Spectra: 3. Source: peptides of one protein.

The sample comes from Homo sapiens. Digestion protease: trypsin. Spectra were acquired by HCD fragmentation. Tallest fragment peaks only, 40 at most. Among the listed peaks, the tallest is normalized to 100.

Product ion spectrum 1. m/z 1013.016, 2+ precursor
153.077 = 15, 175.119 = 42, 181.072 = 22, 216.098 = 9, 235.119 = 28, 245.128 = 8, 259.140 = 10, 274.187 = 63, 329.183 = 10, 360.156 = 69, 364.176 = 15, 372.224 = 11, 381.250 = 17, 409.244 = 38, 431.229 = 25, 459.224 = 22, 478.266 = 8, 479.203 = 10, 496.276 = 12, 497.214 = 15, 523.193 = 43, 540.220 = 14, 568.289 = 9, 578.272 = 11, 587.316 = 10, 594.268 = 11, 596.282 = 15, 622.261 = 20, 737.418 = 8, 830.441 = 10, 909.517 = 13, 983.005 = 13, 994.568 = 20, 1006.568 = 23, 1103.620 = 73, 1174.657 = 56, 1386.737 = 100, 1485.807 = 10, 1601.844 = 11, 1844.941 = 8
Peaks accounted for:
* 175.119 = y1
* 274.187 = y2
* 909.517 = y8
* 1006.568 = y9
* 1103.620 = y10
* 1174.657 = y11
* 1386.737 = y13
* 1485.807 = y14
* 1844.941 = y17
* 181.072 = b1
* 540.220 = b4
* 153.077 = a1
* 245.128 = internal PF
* 360.156 = internal PFD
* 459.224 = internal PFDV
Ranking:
  (+43.01)-HPFDVPDAPPPPNIVDVR [0.99]

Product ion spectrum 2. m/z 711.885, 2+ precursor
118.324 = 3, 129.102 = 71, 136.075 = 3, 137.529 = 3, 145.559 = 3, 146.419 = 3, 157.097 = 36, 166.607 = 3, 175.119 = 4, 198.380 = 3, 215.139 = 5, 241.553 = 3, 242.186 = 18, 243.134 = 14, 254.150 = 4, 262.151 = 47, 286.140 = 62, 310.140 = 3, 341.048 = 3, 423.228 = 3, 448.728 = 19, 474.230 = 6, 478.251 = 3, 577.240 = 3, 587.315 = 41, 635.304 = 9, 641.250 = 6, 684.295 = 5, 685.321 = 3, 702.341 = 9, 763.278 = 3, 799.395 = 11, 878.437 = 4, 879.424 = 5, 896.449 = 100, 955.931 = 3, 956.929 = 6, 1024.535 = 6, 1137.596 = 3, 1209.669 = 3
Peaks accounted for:
* 175.119 = y1
* 262.151 = y2
* 474.230 = y4
* 587.315 = y5
* 702.341 = y6
* 799.395 = y7
* 896.449 = y8
* 448.728 = y8^2
* 1024.535 = y9
* 157.097 = b1
* 286.140 = b2
* 685.321 = y6-NH3
* 878.437 = y8-H2O
* 879.424 = y8-NH3
* 129.102 = a1
* 215.139 = internal EL-CO
* 242.186 = internal LK
* 243.134 = internal EL
* 310.140 = internal PPD
* 635.304 = internal PPDIPD
Ranking:
  (+43.01)-LELKPPDIPDSR [0.99]

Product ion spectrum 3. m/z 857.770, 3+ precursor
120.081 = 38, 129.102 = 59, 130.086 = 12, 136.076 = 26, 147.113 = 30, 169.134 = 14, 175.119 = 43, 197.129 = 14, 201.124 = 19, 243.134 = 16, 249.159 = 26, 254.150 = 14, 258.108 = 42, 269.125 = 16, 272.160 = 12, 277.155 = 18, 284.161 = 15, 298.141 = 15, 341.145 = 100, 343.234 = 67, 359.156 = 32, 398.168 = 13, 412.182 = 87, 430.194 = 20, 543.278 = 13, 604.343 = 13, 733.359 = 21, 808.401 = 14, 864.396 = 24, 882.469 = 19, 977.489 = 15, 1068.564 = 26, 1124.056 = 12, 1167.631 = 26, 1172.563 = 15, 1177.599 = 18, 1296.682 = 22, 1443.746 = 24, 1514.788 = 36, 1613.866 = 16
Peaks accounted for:
* 147.113 = y1
* 343.234 = y3
* 882.469 = y8
* 1068.564 = y10
* 1167.631 = y11
* 1296.682 = y12
* 1443.746 = y13
* 1514.788 = y14
* 1613.866 = y15
* 258.108 = b2
* 359.156 = b3
* 430.194 = b4
* 543.278 = b5
* 129.102 = y1-H2O
* 130.086 = y1-NH3
* 341.145 = b3-H2O
* 412.182 = b4-H2O
* 169.134 = internal VP-CO
* 197.129 = internal VP
* 201.124 = internal VT
* 243.134 = internal LE
* 254.150 = internal VTA-H2O
* 272.160 = internal VTA
* 120.081 = imm F
Ranking:
  (+43.01)-DVTALENATVAFEVSVSHDTVPVK [0.99]

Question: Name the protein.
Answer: Titin (TTN, Q8WZ42).